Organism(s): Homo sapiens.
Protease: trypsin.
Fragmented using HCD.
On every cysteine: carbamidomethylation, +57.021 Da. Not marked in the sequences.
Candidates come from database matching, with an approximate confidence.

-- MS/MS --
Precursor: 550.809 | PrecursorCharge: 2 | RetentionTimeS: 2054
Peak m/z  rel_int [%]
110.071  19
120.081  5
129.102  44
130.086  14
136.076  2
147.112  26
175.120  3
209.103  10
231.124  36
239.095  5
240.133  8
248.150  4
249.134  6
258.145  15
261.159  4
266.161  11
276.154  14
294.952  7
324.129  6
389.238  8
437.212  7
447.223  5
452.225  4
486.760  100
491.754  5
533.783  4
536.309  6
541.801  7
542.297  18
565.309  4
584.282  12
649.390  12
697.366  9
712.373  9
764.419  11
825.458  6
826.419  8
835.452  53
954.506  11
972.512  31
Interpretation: KHADIFLEK, probability 0.99
Formula: C51H81N13O14; Theoretical neutral mass: 1099.6026 Da; Intensity explained: 82%
What each peak is: 110.071 -> Imm-H; 120.081 -> Imm-F; 129.102 -> y1-H2O; 130.086 -> y1-NH3; 147.112 -> y1; 209.103 -> internal HA; 248.150 -> b2-H2O; 249.134 -> b2-NH3; 258.145 -> y2-H2O; 261.159 -> internal IF; 266.161 -> b2; 276.154 -> y2; 324.129 -> internal HAD; 389.238 -> y3; 437.212 -> internal HADI; 447.223 -> internal ADIF; 452.225 -> b4; 486.760 -> y8 2+; 536.309 -> y4; 541.801 -> precursor-H2O 2+; 542.297 -> precursor-NH3 2+; 565.309 -> b5; 649.390 -> y5; 712.373 -> b6; 764.419 -> y6; 825.458 -> b7; 835.452 -> y7; 954.506 -> b8; 972.512 -> y8